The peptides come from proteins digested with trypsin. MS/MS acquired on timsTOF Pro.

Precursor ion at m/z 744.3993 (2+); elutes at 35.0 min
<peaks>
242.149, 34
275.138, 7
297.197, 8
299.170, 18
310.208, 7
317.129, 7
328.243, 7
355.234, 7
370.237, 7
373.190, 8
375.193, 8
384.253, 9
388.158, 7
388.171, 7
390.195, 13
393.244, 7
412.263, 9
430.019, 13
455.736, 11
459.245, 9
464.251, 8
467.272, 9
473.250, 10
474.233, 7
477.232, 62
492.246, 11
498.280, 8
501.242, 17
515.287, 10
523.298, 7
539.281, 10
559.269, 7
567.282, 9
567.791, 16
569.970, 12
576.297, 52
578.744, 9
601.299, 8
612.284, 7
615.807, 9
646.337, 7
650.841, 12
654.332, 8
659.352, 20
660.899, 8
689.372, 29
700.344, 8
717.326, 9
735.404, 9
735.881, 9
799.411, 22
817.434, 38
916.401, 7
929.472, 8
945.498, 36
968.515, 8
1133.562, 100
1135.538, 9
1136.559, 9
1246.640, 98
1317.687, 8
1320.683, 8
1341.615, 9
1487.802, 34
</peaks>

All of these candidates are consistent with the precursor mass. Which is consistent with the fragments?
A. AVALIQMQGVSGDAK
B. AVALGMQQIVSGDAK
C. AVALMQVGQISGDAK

AVALGMQQIVSGDAK, labeled B. Number of matched b and y ions: 10 for A, 16 for B and 9 for C.

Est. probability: 0.99
Explained peaks:
mz,ion
390.195,y(4)
477.232,y(5)
576.297,y(6)
689.372,y(7)
817.434,y(8)
945.498,y(9)
473.250,y(9)++
1133.562,y(11)
567.282,y(11)++
1246.640,y(12)
1317.687,y(13)
659.352,y(13)++
242.149,b(3)
355.234,b(4)
412.263,b(5)
799.411,b(8)
559.269,y(6)-NH3
464.251,y(9)-H2O++
650.841,y(13)-NH3++
654.332,b(7)-NH3
735.404,precursor-H2O++
735.881,precursor-NH3++
317.129,int. GMQ
373.190,int. ALGM